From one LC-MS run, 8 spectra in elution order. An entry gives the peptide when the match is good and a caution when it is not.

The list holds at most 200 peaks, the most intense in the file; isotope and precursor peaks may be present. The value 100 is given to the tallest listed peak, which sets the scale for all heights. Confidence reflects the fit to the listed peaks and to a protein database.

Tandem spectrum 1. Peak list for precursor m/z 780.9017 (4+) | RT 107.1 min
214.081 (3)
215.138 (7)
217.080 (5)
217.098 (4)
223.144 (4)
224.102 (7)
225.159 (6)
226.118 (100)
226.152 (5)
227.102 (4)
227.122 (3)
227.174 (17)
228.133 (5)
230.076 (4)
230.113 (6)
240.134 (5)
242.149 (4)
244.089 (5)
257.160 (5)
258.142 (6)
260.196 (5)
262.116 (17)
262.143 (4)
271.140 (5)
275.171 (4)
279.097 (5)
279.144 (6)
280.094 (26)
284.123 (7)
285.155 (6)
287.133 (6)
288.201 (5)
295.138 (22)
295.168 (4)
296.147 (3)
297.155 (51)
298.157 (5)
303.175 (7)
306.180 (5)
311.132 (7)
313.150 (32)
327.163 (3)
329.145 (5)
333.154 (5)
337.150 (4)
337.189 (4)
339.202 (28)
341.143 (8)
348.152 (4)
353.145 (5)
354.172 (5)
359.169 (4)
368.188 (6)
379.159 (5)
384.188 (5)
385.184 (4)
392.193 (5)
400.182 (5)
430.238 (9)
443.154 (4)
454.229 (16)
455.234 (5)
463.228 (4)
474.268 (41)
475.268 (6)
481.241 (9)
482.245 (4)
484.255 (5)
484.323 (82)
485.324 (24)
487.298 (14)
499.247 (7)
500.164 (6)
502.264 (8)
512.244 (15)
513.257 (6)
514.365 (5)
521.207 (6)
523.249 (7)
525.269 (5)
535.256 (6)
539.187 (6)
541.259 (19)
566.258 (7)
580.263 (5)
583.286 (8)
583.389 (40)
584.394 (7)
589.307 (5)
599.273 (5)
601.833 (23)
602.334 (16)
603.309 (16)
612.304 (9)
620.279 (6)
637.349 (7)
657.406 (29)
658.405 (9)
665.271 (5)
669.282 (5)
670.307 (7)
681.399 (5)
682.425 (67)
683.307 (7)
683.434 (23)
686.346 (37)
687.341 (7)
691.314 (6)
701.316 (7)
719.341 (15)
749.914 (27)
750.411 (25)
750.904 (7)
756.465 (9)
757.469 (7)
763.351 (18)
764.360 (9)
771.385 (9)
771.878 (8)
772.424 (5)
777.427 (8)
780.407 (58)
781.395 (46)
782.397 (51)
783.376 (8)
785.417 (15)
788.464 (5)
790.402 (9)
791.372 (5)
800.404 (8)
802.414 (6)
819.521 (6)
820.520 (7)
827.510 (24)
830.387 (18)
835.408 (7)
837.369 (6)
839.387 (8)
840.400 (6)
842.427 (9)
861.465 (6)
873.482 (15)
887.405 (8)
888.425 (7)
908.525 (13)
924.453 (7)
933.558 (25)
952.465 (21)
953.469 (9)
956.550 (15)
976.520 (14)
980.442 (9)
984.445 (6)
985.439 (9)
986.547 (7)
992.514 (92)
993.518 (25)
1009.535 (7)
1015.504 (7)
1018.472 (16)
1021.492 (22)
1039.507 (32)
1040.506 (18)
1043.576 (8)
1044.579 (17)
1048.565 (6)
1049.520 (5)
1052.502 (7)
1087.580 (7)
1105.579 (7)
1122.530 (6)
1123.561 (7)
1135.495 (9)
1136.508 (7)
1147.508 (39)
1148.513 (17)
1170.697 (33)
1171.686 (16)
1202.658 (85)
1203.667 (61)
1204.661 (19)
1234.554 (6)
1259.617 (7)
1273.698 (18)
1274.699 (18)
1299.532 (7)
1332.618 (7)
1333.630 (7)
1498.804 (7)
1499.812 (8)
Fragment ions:
- int APG, 226.118
- int APG+i, 227.122
- b3-H2O, 240.134
- b3, 258.142
- int AQA, 271.140
- int PGE, 284.123
- int QSA, 287.133
- y2, 288.201
- int SPQ-H2O, 295.138
- b4-H2O, 297.155
- b4-H2O+i, 298.157
- int SPQ, 313.150
- int SGPS, 329.145
- int PGEG, 341.143
- int AQAP, 368.188
- int PQSA, 384.188
- int SPQS, 400.182
- int PGEGI, 454.229
- int PGEGI+i, 455.234
- b6-H2O, 481.241
- b6-H2O+i, 482.245
- y4, 484.323
- y4+i, 485.324
- b6, 499.247
- int PQSAQ, 512.244
- int PGDNH, 521.207
- int PGEGIS, 541.259
- int PQAPGD, 566.258
- y5, 583.389
- y5+i, 584.394
- y11²⁺, 601.833
- y11²⁺+i, 602.334
- int PGDNHV, 620.279
- y12²⁺, 637.349
- y14²⁺, 749.914
- y14²⁺+i, 750.411
- y15²⁺, 785.417
- y7, 819.521
- y7+i, 820.520
- b10, 839.387
- y8, 933.558
- b11, 952.465
- b11+i, 953.469
- y19²⁺, 992.514
- b12-H2O, 1021.492
- b12, 1039.507
- b12+i, 1040.506
- y10-H2O, 1087.580
- y11, 1202.658
- y11+i, 1203.667
- y11+2i, 1204.661
- y12, 1273.698
- y12+i, 1274.699
- y14, 1498.804
- y14+i, 1499.812
Proposed sequence: VASGPSPGEGISPQSAQAPQAPGDNHVVPVLR selected as M+1
Reliability: fairly confident
Could also be: none
Mods: none
Calculated mass: 3118.5796 Da
Bonds covered: 15 of 31
Taxon: Homo sapiens

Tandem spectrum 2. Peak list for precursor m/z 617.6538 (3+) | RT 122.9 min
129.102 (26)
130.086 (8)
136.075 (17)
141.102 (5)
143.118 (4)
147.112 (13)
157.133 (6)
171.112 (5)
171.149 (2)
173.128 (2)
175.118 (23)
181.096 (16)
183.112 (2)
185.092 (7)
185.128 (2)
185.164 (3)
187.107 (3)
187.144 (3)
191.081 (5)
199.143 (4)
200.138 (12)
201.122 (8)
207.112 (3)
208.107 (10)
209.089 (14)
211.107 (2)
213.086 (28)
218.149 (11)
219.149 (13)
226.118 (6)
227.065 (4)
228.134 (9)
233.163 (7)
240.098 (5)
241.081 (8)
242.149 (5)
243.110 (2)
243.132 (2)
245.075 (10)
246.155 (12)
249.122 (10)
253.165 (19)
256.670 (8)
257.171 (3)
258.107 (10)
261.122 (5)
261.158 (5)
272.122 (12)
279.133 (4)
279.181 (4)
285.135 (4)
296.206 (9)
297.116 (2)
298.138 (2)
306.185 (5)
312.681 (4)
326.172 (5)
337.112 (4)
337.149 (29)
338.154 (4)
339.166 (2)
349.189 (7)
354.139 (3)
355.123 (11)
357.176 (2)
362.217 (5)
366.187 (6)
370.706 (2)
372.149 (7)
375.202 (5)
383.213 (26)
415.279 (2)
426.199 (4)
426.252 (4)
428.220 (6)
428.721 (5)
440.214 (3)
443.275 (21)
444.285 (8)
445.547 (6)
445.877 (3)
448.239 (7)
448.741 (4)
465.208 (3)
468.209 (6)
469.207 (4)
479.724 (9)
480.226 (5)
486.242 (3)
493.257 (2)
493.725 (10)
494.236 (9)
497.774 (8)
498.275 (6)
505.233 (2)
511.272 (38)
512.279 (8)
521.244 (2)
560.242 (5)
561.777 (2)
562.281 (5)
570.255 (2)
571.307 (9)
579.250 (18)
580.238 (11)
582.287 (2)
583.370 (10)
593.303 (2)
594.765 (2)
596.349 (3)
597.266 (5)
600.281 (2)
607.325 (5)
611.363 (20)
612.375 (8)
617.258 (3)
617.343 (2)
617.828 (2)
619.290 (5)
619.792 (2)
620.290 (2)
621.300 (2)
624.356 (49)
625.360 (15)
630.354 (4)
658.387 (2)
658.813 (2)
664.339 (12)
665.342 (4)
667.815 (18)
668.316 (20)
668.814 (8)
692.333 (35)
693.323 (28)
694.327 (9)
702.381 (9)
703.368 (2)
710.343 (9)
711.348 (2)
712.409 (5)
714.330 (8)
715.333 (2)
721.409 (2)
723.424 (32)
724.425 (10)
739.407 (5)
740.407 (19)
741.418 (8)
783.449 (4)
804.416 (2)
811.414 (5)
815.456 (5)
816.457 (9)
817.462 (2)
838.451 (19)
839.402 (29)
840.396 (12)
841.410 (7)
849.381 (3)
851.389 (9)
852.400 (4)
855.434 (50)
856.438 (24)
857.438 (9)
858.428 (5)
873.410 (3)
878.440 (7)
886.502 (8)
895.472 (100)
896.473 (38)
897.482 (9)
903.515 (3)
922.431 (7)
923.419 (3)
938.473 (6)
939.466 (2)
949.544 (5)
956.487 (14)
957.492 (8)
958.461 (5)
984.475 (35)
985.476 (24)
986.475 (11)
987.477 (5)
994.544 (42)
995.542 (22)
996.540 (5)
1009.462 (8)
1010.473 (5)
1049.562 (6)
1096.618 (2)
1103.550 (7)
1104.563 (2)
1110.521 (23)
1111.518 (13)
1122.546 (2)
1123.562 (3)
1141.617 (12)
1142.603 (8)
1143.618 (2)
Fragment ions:
- y1, 175.118
- int NL-CO, 200.138
- b2-H2O, 208.107
- b2-NH3, 209.089
- b2, 226.118
- int NL, 228.134
- int LF-CO, 233.163
- int QE-H2O, 240.098
- int LQ, 242.149
- y2, 246.155
- int QE, 258.107
- int LF, 261.158
- int VGD, 272.122
- y5²⁺, 312.681
- b3-NH3, 337.149
- b3-NH3+i, 338.154
- int ENL-H2O, 339.166
- int QEN-H2O, 354.139
- int ENL, 357.176
- y6²⁺, 362.217
- y3-NH3, 366.187
- int QEN, 372.149
- int NLF, 375.202
- y3, 383.213
- y8²⁺, 448.239
- y8²⁺+i, 448.741
- b4-H2O, 465.208
- y9²⁺, 497.774
- y9²⁺+i, 498.275
- y4, 511.272
- y4+i, 512.279
- y10²⁺, 571.307
- b5-H2O, 579.250
- b5-NH3, 580.238
- int PQENL, 582.287
- b5, 597.266
- y5-NH3, 607.325
- y5, 624.356
- y5+i, 625.360
- b6-H2O, 692.333
- b6-NH3, 693.323
- b6-NH3+i, 694.327
- b6, 710.343
- b6+i, 711.348
- y6, 723.424
- y6+i, 724.425
- y14-H2O²⁺, 804.416
- y7, 838.451
- b7-H2O, 839.402
- y8-NH3, 878.440
- y8, 895.472
- y8+i, 896.473
- y8+2i, 897.482
- b8-H2O, 938.473
- b8, 956.487
- b8+i, 957.492
- y9, 994.544
- y9+i, 995.542
- y9+2i, 996.540
- b10-H2O, 1110.521
- b10-H2O+i, 1111.518
- y10, 1141.617
Proposed sequence: QPQENLFVGDVLQHAR
Reliability: confident
Could also be: none
Mods: none
Calculated mass: 1849.9435 Da
Precursor mass error: -2.1 ppm
Bonds covered: 12 of 15
Taxon: Homo sapiens

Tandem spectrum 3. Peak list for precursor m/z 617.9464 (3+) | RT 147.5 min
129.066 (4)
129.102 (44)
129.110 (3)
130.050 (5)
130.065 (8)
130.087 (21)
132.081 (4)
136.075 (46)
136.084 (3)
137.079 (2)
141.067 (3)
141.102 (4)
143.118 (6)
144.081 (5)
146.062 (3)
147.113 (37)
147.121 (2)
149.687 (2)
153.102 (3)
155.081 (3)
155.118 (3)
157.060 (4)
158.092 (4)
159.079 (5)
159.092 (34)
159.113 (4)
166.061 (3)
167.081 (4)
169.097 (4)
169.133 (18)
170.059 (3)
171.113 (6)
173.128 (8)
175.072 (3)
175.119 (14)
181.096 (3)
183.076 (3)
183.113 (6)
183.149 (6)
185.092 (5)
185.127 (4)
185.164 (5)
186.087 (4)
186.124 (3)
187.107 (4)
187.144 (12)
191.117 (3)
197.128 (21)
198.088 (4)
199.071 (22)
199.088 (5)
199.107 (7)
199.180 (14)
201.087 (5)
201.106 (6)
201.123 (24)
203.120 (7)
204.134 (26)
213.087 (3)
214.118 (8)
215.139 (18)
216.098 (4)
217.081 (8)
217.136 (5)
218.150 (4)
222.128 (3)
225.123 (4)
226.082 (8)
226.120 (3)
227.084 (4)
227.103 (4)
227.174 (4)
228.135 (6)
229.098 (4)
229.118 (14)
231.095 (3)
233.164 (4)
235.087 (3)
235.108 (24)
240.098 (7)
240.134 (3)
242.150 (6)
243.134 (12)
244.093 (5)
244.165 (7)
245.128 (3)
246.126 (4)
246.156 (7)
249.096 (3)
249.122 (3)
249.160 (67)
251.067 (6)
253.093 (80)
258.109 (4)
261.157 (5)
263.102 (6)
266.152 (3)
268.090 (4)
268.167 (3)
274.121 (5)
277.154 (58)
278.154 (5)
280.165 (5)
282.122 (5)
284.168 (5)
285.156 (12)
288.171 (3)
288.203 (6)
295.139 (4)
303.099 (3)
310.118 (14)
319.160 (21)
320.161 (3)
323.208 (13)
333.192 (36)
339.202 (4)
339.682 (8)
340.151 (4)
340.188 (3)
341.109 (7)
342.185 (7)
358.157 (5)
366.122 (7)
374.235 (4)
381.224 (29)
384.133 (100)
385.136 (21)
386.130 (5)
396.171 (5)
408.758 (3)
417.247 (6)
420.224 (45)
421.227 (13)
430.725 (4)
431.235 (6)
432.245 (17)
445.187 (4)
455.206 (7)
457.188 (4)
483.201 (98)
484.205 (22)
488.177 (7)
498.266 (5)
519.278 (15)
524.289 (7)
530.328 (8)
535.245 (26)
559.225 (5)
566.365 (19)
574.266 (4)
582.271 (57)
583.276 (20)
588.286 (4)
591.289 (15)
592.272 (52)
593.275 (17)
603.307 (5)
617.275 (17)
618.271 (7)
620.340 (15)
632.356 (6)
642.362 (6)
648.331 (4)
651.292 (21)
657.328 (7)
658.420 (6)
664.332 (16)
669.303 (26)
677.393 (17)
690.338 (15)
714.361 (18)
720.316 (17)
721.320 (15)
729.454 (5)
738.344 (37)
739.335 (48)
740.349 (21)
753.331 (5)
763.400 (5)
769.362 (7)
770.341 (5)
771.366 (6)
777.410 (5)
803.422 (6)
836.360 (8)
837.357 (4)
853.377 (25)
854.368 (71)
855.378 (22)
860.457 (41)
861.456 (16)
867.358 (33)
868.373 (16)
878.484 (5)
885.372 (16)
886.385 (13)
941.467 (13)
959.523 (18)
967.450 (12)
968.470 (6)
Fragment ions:
- y1-H2O, 129.102
- y1-NH3, 130.087
- y1, 147.113
- int SS-H2O, 157.060
- imm. W, 159.092
- int VS-CO, 159.113
- int VS-H2O, 169.097
- int SS, 175.072
- int VS, 187.107
- int SE-H2O, 199.071
- int LD-CO, 201.123
- int EL-CO, 215.139
- int SE, 217.081
- int EL-H2O, 225.123
- int LD, 229.118
- int DF-CO, 235.108
- int EL, 243.134
- b2, 253.093
- int DF, 263.102
- y2, 333.192
- b3-H2O, 366.122
- b3, 384.133
- b3+i, 385.136
- y3, 420.224
- y3+i, 421.227
- a4, 455.206
- b4, 483.201
- b4+i, 484.205
- y5-H2O, 574.266
- b5, 582.271
- b5+i, 583.276
- y5, 592.272
- y5+i, 593.275
- b6-H2O, 651.292
- b6, 669.303
- y6, 739.335
- y7-H2O, 836.360
- y7-H2O+i, 837.357
- y7, 854.368
- y7+i, 855.378
- b8-H2O, 867.358
- b8, 885.372
- y8, 967.450
Proposed sequence: DHMVVSSELDFGN[Deamidated]SWK
Reliability: confident
Could also be: none
Mods: deamidation on N13
Calculated mass: 1850.8145 Da
Precursor mass error: +1.5 ppm
Bonds covered: 12 of 15
Taxon: Homo sapiens

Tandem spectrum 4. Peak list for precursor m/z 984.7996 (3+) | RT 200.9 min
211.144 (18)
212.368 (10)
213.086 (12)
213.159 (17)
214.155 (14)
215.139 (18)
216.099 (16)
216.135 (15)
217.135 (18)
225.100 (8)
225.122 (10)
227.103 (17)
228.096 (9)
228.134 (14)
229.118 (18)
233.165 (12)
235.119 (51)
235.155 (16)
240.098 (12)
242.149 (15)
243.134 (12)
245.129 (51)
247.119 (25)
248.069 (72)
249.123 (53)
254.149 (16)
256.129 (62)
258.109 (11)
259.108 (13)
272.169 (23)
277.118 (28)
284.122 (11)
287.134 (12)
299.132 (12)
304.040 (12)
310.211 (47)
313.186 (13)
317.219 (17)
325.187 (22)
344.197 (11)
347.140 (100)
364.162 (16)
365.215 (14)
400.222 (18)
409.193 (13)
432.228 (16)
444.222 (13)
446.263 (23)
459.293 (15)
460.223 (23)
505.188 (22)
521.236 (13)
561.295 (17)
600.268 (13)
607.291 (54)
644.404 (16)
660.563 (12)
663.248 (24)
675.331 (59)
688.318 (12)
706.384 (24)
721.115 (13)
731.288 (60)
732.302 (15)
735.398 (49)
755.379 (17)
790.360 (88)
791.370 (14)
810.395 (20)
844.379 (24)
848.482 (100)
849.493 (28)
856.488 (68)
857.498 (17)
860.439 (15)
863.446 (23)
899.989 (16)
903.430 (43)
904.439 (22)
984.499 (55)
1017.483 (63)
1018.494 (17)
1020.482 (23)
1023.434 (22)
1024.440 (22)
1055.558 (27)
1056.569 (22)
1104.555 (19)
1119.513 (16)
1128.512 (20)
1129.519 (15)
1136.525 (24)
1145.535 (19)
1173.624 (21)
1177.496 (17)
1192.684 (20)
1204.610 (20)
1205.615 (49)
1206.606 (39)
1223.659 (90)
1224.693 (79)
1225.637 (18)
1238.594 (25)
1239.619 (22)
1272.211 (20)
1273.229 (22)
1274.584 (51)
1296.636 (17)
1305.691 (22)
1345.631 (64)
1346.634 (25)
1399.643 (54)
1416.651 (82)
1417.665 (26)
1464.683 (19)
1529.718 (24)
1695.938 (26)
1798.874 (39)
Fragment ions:
- b2, 248.069
- int ASQ, 287.134
- int QIA, 313.186
- y3, 317.219
- b3, 347.140
- int LASQ, 400.222
- a4, 432.228
- y4, 446.263
- b4, 460.223
- y5, 561.295
- b5, 607.291
- y6, 675.331
- y7, 790.360
- y7+i, 791.370
- y8, 903.430
- y8+i, 904.439
- y9, 1017.483
- y9+i, 1018.494
- b9, 1023.434
- b9+i, 1024.440
- b10-NH3, 1119.513
- y10-NH3, 1128.512
- y10-NH3+i, 1129.519
- b10, 1136.525
- y10, 1145.535
- y11, 1274.584
- y12, 1345.631
- y12+i, 1346.634
- y13-NH3, 1399.643
- y13, 1416.651
- y13+i, 1417.665
- y14, 1529.718
- y17-NH3, 1798.874
Proposed sequence: SC[Carbamidomethyl]VLFNC[Carbamidomethyl]AALASQIAAEQNLDNDEGLK selected as M+1
Reliability: fairly confident
Could also be: none
Mods: carbamidomethylation on C2 and carbamidomethylation on C7
Calculated mass: 2950.3801 Da
Bonds covered: 18 of 26
Taxon: Homo sapiens

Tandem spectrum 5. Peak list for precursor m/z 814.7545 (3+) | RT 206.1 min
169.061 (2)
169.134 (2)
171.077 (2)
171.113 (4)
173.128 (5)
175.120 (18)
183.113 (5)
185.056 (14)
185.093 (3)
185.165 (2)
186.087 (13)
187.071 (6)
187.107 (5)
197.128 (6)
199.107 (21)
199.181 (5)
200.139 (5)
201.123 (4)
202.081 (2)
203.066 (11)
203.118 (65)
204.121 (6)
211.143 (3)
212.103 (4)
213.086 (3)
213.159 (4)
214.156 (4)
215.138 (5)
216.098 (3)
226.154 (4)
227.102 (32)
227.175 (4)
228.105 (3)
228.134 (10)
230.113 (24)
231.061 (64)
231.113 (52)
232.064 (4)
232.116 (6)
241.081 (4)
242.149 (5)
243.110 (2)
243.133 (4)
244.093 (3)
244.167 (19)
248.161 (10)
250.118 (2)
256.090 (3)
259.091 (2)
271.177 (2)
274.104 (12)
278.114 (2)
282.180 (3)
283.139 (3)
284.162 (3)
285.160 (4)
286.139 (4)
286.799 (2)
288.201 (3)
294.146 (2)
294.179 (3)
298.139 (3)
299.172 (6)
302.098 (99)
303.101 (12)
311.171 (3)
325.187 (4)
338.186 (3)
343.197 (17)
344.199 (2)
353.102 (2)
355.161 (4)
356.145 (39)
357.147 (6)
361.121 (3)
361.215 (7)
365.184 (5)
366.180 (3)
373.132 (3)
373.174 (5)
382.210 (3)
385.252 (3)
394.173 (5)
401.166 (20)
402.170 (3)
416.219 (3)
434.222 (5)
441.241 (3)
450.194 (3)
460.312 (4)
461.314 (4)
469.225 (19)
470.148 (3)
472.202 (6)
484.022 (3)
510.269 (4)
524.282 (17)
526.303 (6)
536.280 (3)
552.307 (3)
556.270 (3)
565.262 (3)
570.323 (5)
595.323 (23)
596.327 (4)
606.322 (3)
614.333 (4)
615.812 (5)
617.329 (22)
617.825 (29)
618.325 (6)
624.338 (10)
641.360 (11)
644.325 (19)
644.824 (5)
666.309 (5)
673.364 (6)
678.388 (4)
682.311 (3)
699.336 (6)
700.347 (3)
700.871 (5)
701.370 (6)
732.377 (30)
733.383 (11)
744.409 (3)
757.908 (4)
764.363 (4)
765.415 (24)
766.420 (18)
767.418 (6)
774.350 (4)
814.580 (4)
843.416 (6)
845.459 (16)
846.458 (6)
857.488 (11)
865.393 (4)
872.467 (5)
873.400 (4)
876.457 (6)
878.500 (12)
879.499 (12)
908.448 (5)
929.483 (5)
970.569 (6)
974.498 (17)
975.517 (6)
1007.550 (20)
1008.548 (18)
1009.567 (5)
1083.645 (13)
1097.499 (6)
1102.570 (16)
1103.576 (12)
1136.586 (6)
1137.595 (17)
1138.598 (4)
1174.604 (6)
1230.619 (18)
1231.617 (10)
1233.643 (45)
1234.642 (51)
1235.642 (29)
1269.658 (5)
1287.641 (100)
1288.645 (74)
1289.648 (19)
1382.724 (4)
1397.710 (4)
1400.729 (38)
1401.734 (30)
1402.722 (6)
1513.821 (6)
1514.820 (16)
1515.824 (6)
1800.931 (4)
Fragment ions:
- int AV, 171.113
- y1, 175.120
- int AN, 186.087
- int DA, 187.071
- int SV, 187.107
- int LT-H2O, 197.128
- int LI-CO, 199.181
- int NL-CO, 200.139
- a2, 203.066
- int TQ-H2O, 212.103
- int QL-CO, 214.156
- int LT, 215.138
- int LI, 227.175
- int NL, 228.134
- int TQ, 230.113
- b2, 231.061
- b2+i, 232.064
- int QL, 242.149
- int EL, 243.133
- a3, 274.104
- int DAV, 286.139
- int ANL, 299.172
- b3, 302.098
- b3+i, 303.101
- int LTQ-H2O, 325.187
- int LTQ, 343.197
- int LTQ+i, 344.199
- y3, 361.215
- a4, 373.174
- b4, 401.166
- b4+i, 402.170
- b5, 472.202
- y4, 524.282
- y5, 595.323
- y5+i, 596.327
- y11²⁺, 615.812
- y12²⁺, 644.325
- y12²⁺+i, 644.824
- b7-NH3, 682.311
- b7, 699.336
- y13²⁺, 700.871
- y13²⁺+i, 701.370
- y6, 732.377
- y6+i, 733.383
- y7, 845.459
- y7+i, 846.458
- y8, 974.498
- y9, 1102.570
- y9+i, 1103.576
- b11-H2O, 1136.586
- b11-H2O+i, 1137.595
- b11-H2O+2i, 1138.598
- y11, 1230.619
- y11+i, 1231.617
- y12, 1287.641
- y12+i, 1288.645
- y12+2i, 1289.648
- y13-H2O, 1382.724
- y13, 1400.729
- y13+i, 1401.734
- y14, 1513.821
- y14+i, 1514.820
- y14+2i, 1515.824
Proposed sequence: DDAVANLTQLIGGAQELHAYSVR selected as M+1
Reliability: fairly confident
Could also be: none
Mods: none
Calculated mass: 2440.2347 Da
Bonds covered: 17 of 22
Taxon: Homo sapiens

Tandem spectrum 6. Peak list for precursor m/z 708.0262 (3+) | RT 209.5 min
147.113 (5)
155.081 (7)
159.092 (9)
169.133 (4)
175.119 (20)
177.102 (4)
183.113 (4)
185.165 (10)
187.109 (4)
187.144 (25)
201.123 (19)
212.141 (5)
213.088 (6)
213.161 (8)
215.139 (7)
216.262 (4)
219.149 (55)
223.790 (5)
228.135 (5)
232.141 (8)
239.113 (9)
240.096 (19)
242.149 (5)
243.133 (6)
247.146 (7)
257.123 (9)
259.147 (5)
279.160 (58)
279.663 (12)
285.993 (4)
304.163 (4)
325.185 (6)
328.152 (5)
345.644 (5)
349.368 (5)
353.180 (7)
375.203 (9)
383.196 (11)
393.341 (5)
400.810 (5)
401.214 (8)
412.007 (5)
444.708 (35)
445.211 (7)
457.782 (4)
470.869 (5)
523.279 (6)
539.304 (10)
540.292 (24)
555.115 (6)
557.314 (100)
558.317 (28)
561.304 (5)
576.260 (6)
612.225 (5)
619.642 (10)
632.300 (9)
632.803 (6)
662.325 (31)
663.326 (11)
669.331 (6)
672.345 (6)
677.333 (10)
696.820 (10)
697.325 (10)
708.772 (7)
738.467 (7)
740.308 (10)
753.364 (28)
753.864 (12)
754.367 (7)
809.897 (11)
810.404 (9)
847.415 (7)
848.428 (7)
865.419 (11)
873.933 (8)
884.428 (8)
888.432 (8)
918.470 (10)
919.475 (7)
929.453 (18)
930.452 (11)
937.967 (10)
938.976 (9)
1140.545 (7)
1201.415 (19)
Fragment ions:
- y1, 175.119
- int DP, 213.088
- int LE-CO, 215.139
- a2, 219.149
- int VQ, 228.135
- int QL, 242.149
- int LE, 243.133
- b2, 247.146
- int QQ, 257.123
- y4²⁺, 279.160
- y4²⁺+i, 279.663
- y2, 304.163
- b3, 375.203
- y7²⁺, 444.708
- y7²⁺+i, 445.211
- y4-H2O, 539.304
- y4-NH3, 540.292
- y4, 557.314
- y4+i, 558.317
- y10²⁺, 632.300
- y10²⁺+i, 632.803
- y5, 672.345
- y11²⁺, 696.820
- y11²⁺+i, 697.325
- y12²⁺, 753.364
- y12²⁺+i, 753.864
- y12²⁺+2i, 754.367
- y13²⁺, 809.897
- y13²⁺+i, 810.404
- y14-NH3²⁺, 865.419
- y14²⁺, 873.933
- y7, 888.432
- y15-NH3²⁺, 929.453
- y15²⁺, 937.967
Proposed sequence: FVQQLLELFDSEDPRER selected as M+1
Reliability: fairly confident
Could also be: none
Mods: none
Calculated mass: 2120.0538 Da
Bonds covered: 11 of 16
Taxon: Homo sapiens

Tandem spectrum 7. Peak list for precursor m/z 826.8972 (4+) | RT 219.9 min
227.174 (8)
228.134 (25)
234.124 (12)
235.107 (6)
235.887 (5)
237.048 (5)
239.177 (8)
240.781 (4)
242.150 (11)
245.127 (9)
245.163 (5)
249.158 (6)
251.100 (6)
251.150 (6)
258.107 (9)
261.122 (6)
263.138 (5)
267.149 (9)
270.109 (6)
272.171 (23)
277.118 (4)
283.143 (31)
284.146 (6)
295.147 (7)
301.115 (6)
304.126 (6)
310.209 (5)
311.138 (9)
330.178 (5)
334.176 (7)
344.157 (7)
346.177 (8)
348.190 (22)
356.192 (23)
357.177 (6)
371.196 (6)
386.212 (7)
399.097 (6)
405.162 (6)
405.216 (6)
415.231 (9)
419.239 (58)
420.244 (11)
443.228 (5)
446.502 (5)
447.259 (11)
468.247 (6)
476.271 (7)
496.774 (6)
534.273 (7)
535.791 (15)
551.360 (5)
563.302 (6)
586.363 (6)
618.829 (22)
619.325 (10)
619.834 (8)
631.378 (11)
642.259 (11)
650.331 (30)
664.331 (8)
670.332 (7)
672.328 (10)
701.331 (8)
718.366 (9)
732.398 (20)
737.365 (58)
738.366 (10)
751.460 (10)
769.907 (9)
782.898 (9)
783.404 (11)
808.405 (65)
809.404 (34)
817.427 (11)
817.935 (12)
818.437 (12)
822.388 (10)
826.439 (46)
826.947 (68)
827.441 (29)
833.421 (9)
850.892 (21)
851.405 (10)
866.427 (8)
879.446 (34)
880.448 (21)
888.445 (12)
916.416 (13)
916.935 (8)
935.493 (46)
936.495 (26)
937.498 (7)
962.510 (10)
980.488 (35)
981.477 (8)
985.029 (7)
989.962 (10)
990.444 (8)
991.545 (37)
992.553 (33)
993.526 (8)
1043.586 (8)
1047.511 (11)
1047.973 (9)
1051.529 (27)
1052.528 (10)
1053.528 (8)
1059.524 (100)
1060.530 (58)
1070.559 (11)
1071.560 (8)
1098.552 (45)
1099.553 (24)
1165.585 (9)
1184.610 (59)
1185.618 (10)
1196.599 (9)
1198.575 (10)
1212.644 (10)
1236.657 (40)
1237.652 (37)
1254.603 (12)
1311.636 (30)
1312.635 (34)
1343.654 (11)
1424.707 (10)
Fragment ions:
- b2, 227.174
- int GLG, 228.134
- y2, 272.171
- int GNE, 301.115
- b3-H2O, 310.209
- int GYL, 334.176
- int LGGE, 357.177
- y3, 419.239
- y3+i, 420.244
- b10²⁺, 468.247
- y4, 534.273
- y13²⁺, 822.388
- y6, 833.421
- y14²⁺, 850.892
- y15²⁺, 916.416
- b10, 935.493
- b10+i, 936.495
- b10+2i, 937.498
- y16²⁺, 989.962
- y8, 1059.524
- y8+i, 1060.530
- a11, 1070.559
- a11+i, 1071.560
- b11, 1098.552
- b11+i, 1099.553
- y9, 1196.599
Proposed sequence: LITHGLGGEGYLNFMGNEFGHPEWLDFPR selected as M+1
Reliability: leaning
Could also be: LITHGLGGEGYLN[Deamidated]FMGNEFGHPEWLDFPR, doubtful
Taxon: Homo sapiens

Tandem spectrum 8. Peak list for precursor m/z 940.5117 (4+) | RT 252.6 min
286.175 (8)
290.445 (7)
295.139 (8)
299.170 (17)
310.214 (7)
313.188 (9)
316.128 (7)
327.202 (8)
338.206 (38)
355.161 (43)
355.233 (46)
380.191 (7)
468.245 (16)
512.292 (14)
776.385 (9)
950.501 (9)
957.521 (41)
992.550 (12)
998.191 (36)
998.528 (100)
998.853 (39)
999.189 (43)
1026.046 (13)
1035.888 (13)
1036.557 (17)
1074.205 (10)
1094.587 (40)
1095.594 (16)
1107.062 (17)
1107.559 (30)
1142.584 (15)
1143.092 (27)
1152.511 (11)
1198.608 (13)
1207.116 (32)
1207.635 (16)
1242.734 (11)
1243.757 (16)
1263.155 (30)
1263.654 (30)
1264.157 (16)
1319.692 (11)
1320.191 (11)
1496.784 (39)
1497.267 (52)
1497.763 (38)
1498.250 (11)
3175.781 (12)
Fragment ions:
- int LAN, 299.170
- y5²⁺, 313.188
- b3-NH3, 338.206
- int PQE, 355.161
- b3, 355.233
- int IEH, 380.191
- int LPQE, 468.245
- y4, 512.292
- y8, 957.521
- y25³⁺, 998.191
- y25³⁺+i, 998.528
- y26³⁺, 1035.888
- y9, 1094.587
- y9+i, 1095.594
- y18²⁺, 1107.062
- y18²⁺+i, 1107.559
- y19²⁺, 1142.584
- y19²⁺+i, 1143.092
- b21²⁺, 1207.635
- y21²⁺, 1263.155
- y21²⁺+i, 1263.654
- y21²⁺+2i, 1264.157
- y22²⁺, 1319.692
- y22²⁺+i, 1320.191
- y25²⁺, 1496.784
Proposed sequence: QLLLANLPQELLQAYGKDYIEHLHGQFLHSLR selected as M+1
Reliability: leaning
Could also be: QLLLANLPQ[Deamidated]ELLQAYGKDYIEHLHGQFLHSLR, doubtful
Taxon: Homo sapiens

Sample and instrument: Sample organism: Homo sapiens. Sample details: material: colon mucosa biopsy; clinical group: rheumatoid arthritis, gastrointestinal healthy; method: label-free LC-MS/MS, Q Exactive Plus, positive DDA. Digest: trypsin. Note that fragmentation was by HCD.